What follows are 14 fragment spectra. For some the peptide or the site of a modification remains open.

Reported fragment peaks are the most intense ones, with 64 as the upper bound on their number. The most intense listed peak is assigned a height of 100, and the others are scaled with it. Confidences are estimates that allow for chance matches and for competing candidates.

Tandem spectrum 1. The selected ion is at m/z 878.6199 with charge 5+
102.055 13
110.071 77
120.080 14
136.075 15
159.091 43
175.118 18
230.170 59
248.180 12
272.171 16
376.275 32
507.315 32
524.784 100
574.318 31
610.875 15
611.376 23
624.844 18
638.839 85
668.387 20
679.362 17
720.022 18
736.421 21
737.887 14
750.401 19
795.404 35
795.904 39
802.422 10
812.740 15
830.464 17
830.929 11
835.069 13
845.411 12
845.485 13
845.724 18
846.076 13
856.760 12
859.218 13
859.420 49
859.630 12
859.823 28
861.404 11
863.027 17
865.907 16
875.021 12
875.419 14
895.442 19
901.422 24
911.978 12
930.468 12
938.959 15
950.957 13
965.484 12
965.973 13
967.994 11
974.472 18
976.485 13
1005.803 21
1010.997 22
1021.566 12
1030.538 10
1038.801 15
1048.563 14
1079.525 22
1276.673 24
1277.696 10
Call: (+229.16)-REFITGDVEPTDAESAWHS(+79.97)ENEEDDK(+229.16)LAGDMK(+229.16)
P(correct): 98%
Theoretical neutral mass: 4388.0400 Da
Residues whose order the peaks leave open: R1-D7, P10-T11, W17-S19, E20-D24, K26-L27, G29-D30
Labelled peaks: y1 = 376.275, y2 = 507.315, y4 = 679.362, y5 = 750.401, y7^2 = 610.875, y8^2 = 668.387, y13^2 = 976.485, b7 = 1048.563, b7^2 = 524.784, b8^2 = 574.318, b9 = 1276.673, b9^2 = 638.839, b11^2 = 737.887, b12^2 = 795.404, b13^2 = 830.929, b14^2 = 895.442, b15^2 = 938.959, b16^2 = 974.472, y14-98^2 = 1010.997, y15-98^2 = 1079.525, Imm-E = 102.055, Imm-H = 110.071, Imm-F = 120.080, Imm-W = 159.091, cleaved tag = 230.170, b12^2+i = 795.904

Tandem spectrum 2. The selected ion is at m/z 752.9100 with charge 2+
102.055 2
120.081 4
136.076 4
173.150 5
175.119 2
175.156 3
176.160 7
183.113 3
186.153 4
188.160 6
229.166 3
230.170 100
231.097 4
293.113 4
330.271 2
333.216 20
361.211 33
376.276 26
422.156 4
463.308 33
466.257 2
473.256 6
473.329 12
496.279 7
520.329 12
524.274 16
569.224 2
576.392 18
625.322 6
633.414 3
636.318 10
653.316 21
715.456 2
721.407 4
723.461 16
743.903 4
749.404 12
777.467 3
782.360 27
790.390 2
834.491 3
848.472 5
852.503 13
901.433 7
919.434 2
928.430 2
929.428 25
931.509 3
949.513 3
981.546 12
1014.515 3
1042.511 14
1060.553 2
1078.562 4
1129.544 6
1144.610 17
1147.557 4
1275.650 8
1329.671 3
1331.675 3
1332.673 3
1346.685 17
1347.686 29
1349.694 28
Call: (+229.16)-MYEEFLSK(+229.16)
P(correct): 99%
Theoretical neutral mass: 1503.8049 Da
Residues whose order the peaks leave open: none
Labelled peaks: y1 = 376.276, y2 = 463.308, y3 = 576.392, y4 = 723.461, y5 = 852.503, y6 = 981.546, y7 = 1144.610, b1 = 361.211, b2 = 524.274, b3 = 653.316, b4 = 782.360, b5 = 929.428, b6 = 1042.511, b7 = 1129.544, y5-18 = 834.491, a1 = 333.216, a2 = 496.279, a3 = 625.322, a5 = 901.433, a6 = 1014.515, precursor-18^2 = 743.903, int YE = 293.113, int YEE = 422.156, int YEEF = 569.224, Imm-E = 102.055, Imm-F = 120.081, Imm-Y = 136.076, cleaved tag = 230.170

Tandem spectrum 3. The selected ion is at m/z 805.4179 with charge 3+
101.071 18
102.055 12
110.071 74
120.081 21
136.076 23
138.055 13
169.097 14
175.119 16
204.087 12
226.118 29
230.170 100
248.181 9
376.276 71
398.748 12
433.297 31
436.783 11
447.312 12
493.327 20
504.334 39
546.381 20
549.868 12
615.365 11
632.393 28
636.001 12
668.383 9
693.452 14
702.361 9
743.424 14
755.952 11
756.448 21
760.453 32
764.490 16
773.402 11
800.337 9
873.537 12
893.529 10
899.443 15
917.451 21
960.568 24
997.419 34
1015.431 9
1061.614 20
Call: (+229.16)-SASS(+79.97)SAAGSPAGLTSLQQQK(+229.16)
P(correct): 40%
Close rivals: (+229.16)-SAS(+79.97)SSAAGSPAGLTSLQQQK(+229.16) [25%]; (+229.16)-SASSS(+79.97)AAGSPAGLTSLQQQK(+229.16) [25%]; (+229.16)-S(+79.97)ASSSAAGSPAGLTSLQQQK(+229.16) [10%]
Positional isomers that this scan does not fully resolve.
Labelled peaks (first sequence): y1 = 376.276, y2 = 504.334, y3 = 632.393, y4 = 760.453, y5 = 873.537, y6 = 960.568, y7 = 1061.614, b6 = 800.337, b9 = 1015.431, y3-17 = 615.365, y4-17 = 743.424, b6-98 = 702.361, b7-98 = 773.402, b9-98 = 917.451, b9-18 = 997.419, int PAG = 226.118, Imm-Q = 101.071, cleaved tag = 230.170

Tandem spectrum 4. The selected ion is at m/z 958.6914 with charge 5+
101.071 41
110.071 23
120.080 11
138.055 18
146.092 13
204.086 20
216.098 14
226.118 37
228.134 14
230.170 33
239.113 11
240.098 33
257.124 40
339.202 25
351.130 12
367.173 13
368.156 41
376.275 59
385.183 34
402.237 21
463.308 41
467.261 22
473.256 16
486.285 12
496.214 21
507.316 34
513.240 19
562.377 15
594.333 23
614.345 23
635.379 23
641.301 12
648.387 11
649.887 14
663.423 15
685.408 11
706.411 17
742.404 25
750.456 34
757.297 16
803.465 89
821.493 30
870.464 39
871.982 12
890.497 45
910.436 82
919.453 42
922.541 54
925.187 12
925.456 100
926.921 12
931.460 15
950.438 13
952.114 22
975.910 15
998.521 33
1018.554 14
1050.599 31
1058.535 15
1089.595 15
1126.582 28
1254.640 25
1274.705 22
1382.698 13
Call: (+229.16)-QQQQQQQQQQQQQQQQQTSQVQVPQLQGQAQSPAQMK(+229.16)
P(correct): 90%
Theoretical neutral mass: 4788.4116 Da
From protein: E1A-binding protein p400 (Ep400, A0A0G2JU09)
Residues whose order the peaks leave open: Q1-Q2, Q10-Q29
Labelled peaks: y1 = 376.275, y2 = 507.316, y3 = 635.379, y4 = 706.411, y5 = 803.465, y5^2 = 402.237, y6 = 890.497, y7 = 1018.554, y8 = 1089.595, b2 = 486.285, b3 = 614.345, b4 = 742.404, b5 = 870.464, b6 = 998.521, b7 = 1126.582, b8 = 1254.640, b9 = 1382.698, int GQA = 257.124, int PQL = 339.202, int QQQ = 385.183, int PQLQ = 467.261, int QQQQ = 513.240, Imm-Q = 101.071, cleaved tag = 230.170

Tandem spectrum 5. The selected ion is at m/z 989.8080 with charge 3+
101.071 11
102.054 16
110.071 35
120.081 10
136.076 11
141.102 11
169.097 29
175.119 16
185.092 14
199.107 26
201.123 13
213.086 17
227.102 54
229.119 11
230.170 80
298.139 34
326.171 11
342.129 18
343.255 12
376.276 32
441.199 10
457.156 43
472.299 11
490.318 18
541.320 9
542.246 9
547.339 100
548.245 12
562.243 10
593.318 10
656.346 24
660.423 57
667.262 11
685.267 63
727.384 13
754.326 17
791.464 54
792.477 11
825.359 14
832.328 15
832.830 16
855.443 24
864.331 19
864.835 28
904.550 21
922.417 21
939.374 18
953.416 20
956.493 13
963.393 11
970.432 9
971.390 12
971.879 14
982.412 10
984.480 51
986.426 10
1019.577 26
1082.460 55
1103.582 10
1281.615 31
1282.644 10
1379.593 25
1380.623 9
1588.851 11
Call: (+229.16)-IES(+79.97)DAQEPAEPEDDLDIMLGNK(+229.16)
P(correct): 99%
Theoretical neutral mass: 2966.3874 Da
From protein: Eukaryotic translation initiation factor 2 subunit 2 (Eif2s2, A6KI11)
Residues whose order the peaks leave open: S3-D4, P8-E10, P11-L15
Labelled peaks: y1 = 376.276, y2 = 490.318, y3 = 547.339, y4 = 660.423, y5 = 791.464, y6 = 904.550, y7 = 1019.577, b1 = 343.255, b2 = 472.299, b4 = 754.326, b5 = 825.359, b6 = 953.416, b7 = 1082.460, b10 = 1379.593, b3-98 = 541.320, b4-98 = 656.346, b5-98 = 727.384, b6-98 = 855.443, b7-98 = 984.480, b10-98 = 1281.615, int PA-28 = 141.102, int PA = 169.097, int EP-28 = 199.107, int DL-28 = 201.123, int EP = 227.102, int DL = 229.119, int EPA = 298.139, int PED = 342.129, int PEDD = 457.156, int PEDDLD = 685.267, Imm-Q = 101.071, Imm-E = 102.054, cleaved tag = 230.170

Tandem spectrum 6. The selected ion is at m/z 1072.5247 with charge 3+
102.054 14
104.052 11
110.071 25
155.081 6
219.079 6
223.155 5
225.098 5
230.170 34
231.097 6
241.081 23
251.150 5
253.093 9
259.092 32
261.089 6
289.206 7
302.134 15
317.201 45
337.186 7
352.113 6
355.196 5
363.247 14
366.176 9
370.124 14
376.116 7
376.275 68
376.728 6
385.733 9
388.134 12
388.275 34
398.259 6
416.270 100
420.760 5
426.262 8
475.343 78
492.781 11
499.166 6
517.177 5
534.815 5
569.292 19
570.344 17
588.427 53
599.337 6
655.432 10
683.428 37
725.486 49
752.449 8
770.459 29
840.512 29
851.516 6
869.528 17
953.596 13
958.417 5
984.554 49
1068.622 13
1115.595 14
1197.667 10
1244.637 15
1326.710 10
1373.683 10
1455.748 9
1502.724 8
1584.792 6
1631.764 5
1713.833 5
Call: (+229.16)-SVPGLSVDMEEEEEEEEDIDHLVK(+229.16)
P(correct): 99%
Theoretical neutral mass: 3214.5481 Da
From protein: Synaptotagmin-like protein 4 (Sytl4, A0A8I5ZMC6)
Residues whose order the peaks leave open: P3-G4
Labelled peaks: y1 = 376.275, y2 = 475.343, y3 = 588.427, y4 = 725.486, y4^2 = 363.247, y5 = 840.512, y5^2 = 420.760, y6 = 953.596, y7 = 1068.622, y7^2 = 534.815, y8 = 1197.667, y8^2 = 599.337, y9 = 1326.710, y10 = 1455.748, y11 = 1584.792, y12 = 1713.833, b1 = 317.201, b2 = 416.270, b4 = 570.344, b5 = 683.428, b6 = 770.459, b7 = 869.528, b8 = 984.554, b9 = 1115.595, b10 = 1244.637, b11 = 1373.683, b12 = 1502.724, b13 = 1631.764, b2-18 = 398.259, b6-18 = 752.449, b7-18 = 851.516, a1 = 289.206, a2 = 388.275, a5 = 655.432, int PG = 155.081, int HL-28 = 223.155, int DH-28 = 225.098, int EE-28 = 231.097, int EE-18 = 241.081, int HL = 251.150, int DH = 253.093, int EE = 259.092, int ME = 261.089, int SVD = 302.134, int PGLS = 355.196, int IDH = 366.176, int EEE-18 = 370.124, int DME = 376.116, int EEE = 388.134, int EEEE = 517.177, int PGLSVD = 569.292, Imm-E = 102.054, Imm-M = 104.052, Imm-H = 110.071, cleaved tag = 230.170

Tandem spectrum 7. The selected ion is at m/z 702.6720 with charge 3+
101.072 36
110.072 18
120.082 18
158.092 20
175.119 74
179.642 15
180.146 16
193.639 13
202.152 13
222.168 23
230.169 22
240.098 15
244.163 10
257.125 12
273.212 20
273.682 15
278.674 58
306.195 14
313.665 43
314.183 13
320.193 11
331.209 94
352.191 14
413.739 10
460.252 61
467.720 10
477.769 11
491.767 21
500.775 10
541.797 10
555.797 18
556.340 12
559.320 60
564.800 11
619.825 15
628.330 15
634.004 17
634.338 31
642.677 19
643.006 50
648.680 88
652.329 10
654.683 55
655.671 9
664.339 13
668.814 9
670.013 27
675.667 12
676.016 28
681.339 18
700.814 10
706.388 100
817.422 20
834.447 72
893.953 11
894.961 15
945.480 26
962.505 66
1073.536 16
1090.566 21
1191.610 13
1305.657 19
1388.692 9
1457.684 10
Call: (+229.16)-RTS(+79.97)M(+15.99)GGTQQQFVEGVR
P(correct): 95%
Theoretical neutral mass: 2104.9928 Da
From protein: Catenin beta-1 (Ctnnb1, Q9WU82)
Residues whose order the peaks leave open: S3-M4, G14-V15
Labelled peaks: y1 = 175.119, y3 = 331.209, y4 = 460.252, y5 = 559.320, y6 = 706.388, y7 = 834.447, y8 = 962.505, y9 = 1090.566, y10 = 1191.610, y12 = 1305.657, b1^2 = 193.639, b2^2 = 244.163, b10^2 = 700.814, y1-17 = 158.092, y3-17 = 314.183, y8-17 = 945.480, y9-17 = 1073.536, y13-64 = 1388.692, b3-98 = 556.340, b3-98^2 = 278.674, b4-98^2 = 352.191, b6-98 = 817.422, precursor-98^3 = 670.013, precursor-64^3 = 681.339, int QQ = 257.125, Imm-Q = 101.072, Imm-F = 120.082, cleaved tag = 230.169

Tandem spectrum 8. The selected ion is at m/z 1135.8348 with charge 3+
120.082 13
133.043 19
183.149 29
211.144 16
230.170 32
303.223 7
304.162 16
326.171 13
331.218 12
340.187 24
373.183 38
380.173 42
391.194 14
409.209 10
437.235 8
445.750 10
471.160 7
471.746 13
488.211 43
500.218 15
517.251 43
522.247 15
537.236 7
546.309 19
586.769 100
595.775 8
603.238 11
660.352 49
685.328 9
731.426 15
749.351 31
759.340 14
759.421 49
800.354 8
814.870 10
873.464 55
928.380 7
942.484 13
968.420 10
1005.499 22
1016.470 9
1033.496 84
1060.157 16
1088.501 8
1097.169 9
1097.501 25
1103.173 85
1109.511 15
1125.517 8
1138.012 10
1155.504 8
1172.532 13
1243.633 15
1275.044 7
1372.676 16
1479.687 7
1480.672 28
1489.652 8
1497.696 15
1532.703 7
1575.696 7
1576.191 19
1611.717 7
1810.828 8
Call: (+229.16)-TNTNVNC(+57.02)PIEC(+57.02)FMPLDVQADRDDS(+79.97)RE
P(correct): 99%
Theoretical neutral mass: 3404.4675 Da
From protein: Fibronectin (Fn1, P04937)
Residues whose order the peaks leave open: N2-T3, P8-I9, F12-M13, P14-D23, R25-E26
Labelled peaks: y2 = 304.162, y3 = 471.160, b1 = 331.218, b3 = 546.309, b4 = 660.352, b5 = 759.421, b6 = 873.464, b7 = 1033.496, b9 = 1243.633, b10 = 1372.676, b11 = 1532.703, b13 = 1810.828, y3-98 = 373.183, y4-98 = 488.211, y5-98 = 603.238, y6-98 = 759.340, y6-98^2 = 380.173, y9-98^2 = 537.236, y10-98 = 1172.532, y10-98^2 = 586.769, y13-98 = 1497.696, y13-98^2 = 749.351, y14-98^2 = 814.870, y15-18^2 = 928.380, y16-98^2 = 968.420, y19-98^2 = 1138.012, y21-98^2 = 1275.044, b7-17 = 1016.470, a1 = 303.223, a5 = 731.426, a7 = 1005.499, precursor-98^3 = 1103.173, int PI-28 = 183.149, int PI = 211.144, int PLD = 326.171, int PIE = 340.187, int C(+57.02)PIE = 500.218, Imm-F = 120.082, Imm-C(cam) = 133.043, cleaved tag = 230.170

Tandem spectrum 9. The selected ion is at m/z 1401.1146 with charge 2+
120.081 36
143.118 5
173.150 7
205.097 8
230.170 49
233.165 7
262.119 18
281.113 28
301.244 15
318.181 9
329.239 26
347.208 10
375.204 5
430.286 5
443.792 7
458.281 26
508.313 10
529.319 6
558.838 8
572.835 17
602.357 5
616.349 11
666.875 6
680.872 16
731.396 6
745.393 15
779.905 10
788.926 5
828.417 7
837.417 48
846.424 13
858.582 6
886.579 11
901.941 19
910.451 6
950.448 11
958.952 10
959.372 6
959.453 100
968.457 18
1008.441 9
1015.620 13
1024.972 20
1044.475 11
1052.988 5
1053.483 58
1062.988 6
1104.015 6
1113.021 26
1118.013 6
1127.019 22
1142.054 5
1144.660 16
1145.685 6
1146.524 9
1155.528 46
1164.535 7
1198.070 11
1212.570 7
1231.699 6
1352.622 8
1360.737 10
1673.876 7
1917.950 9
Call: (+229.16)-VEAK(+229.16)EESEES(+79.97)DEDMGFGLFD
P(correct): 99%
Theoretical neutral mass: 2800.2080 Da
From protein: Large ribosomal subunit protein uL10 (Rplp0, P19945)
Residues whose order the peaks leave open: E9-D13, M14-L18, F19-D20
Labelled peaks: y2 = 281.113, b1 = 329.239, b2 = 458.281, b3 = 529.319, b4 = 886.579, b5 = 1015.620, b6 = 1144.660, b7 = 1231.699, b8 = 1360.737, b13^2 = 1008.441, b10-98^2 = 779.905, b11-98^2 = 837.417, b12-98^2 = 901.941, b13-98^2 = 959.453, b14-98^2 = 1024.972, b15-98^2 = 1053.483, b16-98^2 = 1127.019, b17-98^2 = 1155.528, a1 = 301.244, a2 = 430.286, a4 = 858.582, int GF = 205.097, int GFG = 262.119, int FGL = 318.181, int GFGL = 375.204, int K(+229.16)EE = 616.349, Imm-F = 120.081, cleaved tag = 230.170

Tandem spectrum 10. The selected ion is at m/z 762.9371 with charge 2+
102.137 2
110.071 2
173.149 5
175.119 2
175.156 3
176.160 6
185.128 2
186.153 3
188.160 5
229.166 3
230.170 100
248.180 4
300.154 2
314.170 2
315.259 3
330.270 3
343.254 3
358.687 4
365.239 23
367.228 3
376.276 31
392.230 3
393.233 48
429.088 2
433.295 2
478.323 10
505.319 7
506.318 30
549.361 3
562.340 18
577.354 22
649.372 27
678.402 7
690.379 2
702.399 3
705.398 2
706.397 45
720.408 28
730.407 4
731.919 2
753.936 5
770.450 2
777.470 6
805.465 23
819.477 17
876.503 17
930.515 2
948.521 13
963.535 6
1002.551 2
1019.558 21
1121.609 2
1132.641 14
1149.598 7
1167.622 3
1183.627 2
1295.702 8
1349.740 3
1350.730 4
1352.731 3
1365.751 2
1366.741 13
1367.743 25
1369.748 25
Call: (+229.16)-YLAEVASGEK(+229.16)
P(correct): 99%
Theoretical neutral mass: 1523.8601 Da
From protein: 14-3-3 protein eta (Ywhah, P68511)
Residues whose order the peaks leave open: none
Labelled peaks: y1 = 376.276, y2 = 505.319, y3 = 562.340, y4 = 649.372, y5 = 720.408, y6 = 819.477, y7 = 948.521, y8 = 1019.558, y9 = 1132.641, b1 = 393.233, b2 = 506.318, b3 = 577.354, b4 = 706.397, b5 = 805.465, b6 = 876.503, b7 = 963.535, b9 = 1149.598, y5-18 = 702.399, y7-18 = 930.515, b8-18 = 1002.551, a1 = 365.239, a2 = 478.323, a3 = 549.361, a4 = 678.402, a5 = 777.470, a9 = 1121.609, precursor-18^2 = 753.936, int LA = 185.128, int AEV = 300.154, int LAE = 314.170, cleaved tag = 230.170

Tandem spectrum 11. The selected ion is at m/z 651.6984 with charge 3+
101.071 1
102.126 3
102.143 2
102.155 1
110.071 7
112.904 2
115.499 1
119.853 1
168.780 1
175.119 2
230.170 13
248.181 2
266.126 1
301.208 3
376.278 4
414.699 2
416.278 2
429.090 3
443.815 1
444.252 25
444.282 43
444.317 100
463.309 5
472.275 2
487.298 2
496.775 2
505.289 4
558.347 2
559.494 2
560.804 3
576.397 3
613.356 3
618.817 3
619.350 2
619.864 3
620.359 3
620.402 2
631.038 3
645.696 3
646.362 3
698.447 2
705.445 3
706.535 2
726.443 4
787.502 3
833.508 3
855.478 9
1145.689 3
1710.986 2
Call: (+229.16)-GPGATLEHQQEISK(+229.16)
P(correct): 99%
Theoretical neutral mass: 1952.0733 Da
From protein: Serine/threonine-protein kinase MRCK beta (Cdc42bpb, Q7TT49)
Residues whose order the peaks leave open: G1-T5
Labelled peaks: y1 = 376.278, y2 = 463.309, y3 = 576.397, y4 = 705.445, y5 = 833.508, b5 = 613.356, b6 = 726.443, b7 = 855.478, b8^2 = 496.775, b9^2 = 560.804, y6-18^2 = 472.275, a6 = 698.447, precursor-18^3 = 645.696, Imm-Q = 101.071, Imm-H = 110.071, cleaved tag = 230.170

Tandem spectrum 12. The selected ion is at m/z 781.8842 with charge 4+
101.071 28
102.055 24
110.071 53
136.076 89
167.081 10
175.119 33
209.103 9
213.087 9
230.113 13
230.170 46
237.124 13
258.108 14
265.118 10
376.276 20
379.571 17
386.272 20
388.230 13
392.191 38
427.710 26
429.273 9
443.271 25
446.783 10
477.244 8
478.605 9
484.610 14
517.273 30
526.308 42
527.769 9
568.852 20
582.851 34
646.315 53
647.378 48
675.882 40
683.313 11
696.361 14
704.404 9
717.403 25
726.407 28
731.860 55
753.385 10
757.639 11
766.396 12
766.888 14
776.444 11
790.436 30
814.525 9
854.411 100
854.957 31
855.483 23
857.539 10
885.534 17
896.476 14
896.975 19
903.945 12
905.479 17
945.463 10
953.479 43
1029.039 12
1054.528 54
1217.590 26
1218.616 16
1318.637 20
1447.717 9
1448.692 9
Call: (+229.16)-RPLTTSPS(+79.97)LEGTQETYTVAHEENVR
P(correct): 98%
Theoretical neutral mass: 3123.5077 Da
From protein: MAPK regulated co-repressor interacting protein 2 (Mcrip2, A0A8I6A8M7)
Residues whose order the peaks leave open: P2-S6, P7-E10, G11-E14, N23-V24
Labelled peaks: y1 = 175.119, y3 = 388.230, y4 = 517.273, y5 = 646.315, y6^2 = 392.191, y7 = 854.411, y7^2 = 427.710, y8 = 953.479, y8^2 = 477.244, y9 = 1054.528, y9^2 = 527.769, y10 = 1217.590, y11 = 1318.637, b1 = 386.272, b6 = 885.534, b6^2 = 443.271, b10^2 = 696.361, b14^2 = 903.945, b8-98^2 = 526.308, b9-98^2 = 582.851, b10-98^2 = 647.378, b11-98^2 = 675.882, b12-98^2 = 726.407, b12-18^2 = 766.396, b12-17^2 = 766.888, b13-98^2 = 790.436, b14-98^2 = 854.957, b15-98^2 = 905.479, b15-18^2 = 945.463, a6 = 857.539, int AH = 209.103, int TQ = 230.113, int TY-28 = 237.124, int QE = 258.108, int TY = 265.118, Imm-Q = 101.071, Imm-E = 102.055, Imm-H = 110.071, Imm-Y = 136.076, cleaved tag = 230.170

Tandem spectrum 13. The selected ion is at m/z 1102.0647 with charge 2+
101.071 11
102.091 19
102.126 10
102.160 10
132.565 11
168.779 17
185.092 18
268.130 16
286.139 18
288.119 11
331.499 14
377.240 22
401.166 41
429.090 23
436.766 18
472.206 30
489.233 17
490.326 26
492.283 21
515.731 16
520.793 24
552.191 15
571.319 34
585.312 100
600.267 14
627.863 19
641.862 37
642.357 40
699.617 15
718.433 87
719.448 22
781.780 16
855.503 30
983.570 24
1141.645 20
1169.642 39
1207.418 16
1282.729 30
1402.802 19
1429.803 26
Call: (+229.16)-FLLDHQGELFPSTDAQGV
P(correct): 90%
Theoretical neutral mass: 2202.1160 Da
From protein: Rho GTPase activating protein 1 (Arhgap1, A0A0G2JYR5)
Residues whose order the peaks leave open: L3-D4, G7-E8, P11-T13, D14-V18
Labelled peaks: y5 = 489.233, b1 = 377.240, b2 = 490.326, b4 = 718.433, b5 = 855.503, b6 = 983.570, b8 = 1169.642, b9 = 1282.729, b9^2 = 641.862, b10 = 1429.803, y3-17 = 286.139, y5-17 = 472.206, int TDA = 288.119, int PSTD = 401.166, int PSTDAQ = 600.267, Imm-Q = 101.071

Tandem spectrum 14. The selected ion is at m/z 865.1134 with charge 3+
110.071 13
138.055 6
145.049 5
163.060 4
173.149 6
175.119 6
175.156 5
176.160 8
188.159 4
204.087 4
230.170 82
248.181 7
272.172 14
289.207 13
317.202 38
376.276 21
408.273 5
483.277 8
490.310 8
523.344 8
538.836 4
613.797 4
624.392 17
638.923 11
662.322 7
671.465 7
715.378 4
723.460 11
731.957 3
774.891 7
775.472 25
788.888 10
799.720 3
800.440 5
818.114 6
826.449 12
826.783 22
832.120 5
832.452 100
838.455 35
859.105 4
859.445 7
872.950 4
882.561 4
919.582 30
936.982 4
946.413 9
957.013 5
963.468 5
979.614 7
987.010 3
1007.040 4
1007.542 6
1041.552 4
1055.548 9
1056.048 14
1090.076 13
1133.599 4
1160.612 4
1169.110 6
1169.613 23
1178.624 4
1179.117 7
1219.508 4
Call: (+229.16)-SPS(+79.97)TSC(+57.02)DSGEK(+229.16)PVVTFK(+229.16)
P(correct): 75%
Close rivals: (+229.16)-SPSTS(+79.97)C(+57.02)DSGEK(+229.16)PVVTFK(+229.16) [10%]; (+229.16)-SPST(+79.97)SC(+57.02)DSGEK(+229.16)PVVTFK(+229.16) [10%]
Positional isomers that this scan does not fully resolve.
Labelled peaks (first sequence): y1 = 376.276, y2 = 523.344, y3 = 624.392, y4 = 723.460, y6 = 919.582, y7^2 = 638.923, y9^2 = 731.957, y10^2 = 775.472, y14^2 = 1007.040, b1 = 317.202, y15-98^2 = 1041.552, y16-98^2 = 1090.076, b3-98 = 483.277, b7-98 = 946.413, b10-98 = 1219.508, b11-98^2 = 788.888, b15-98^2 = 987.010, a1 = 289.207, precursor-98^3 = 832.452, precursor-18^3 = 859.105, cleaved tag = 230.170, precursor-18^3+i = 859.445, y14^2+i = 1007.542

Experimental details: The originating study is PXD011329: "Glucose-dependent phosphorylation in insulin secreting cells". Source organism: Rattus norvegicus. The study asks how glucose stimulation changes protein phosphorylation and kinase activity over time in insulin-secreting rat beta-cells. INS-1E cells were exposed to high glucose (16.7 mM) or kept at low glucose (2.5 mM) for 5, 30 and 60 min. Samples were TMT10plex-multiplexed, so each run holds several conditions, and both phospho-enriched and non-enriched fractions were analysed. Digestion: trypsin. Spectra from LTQ Orbitrap Elite.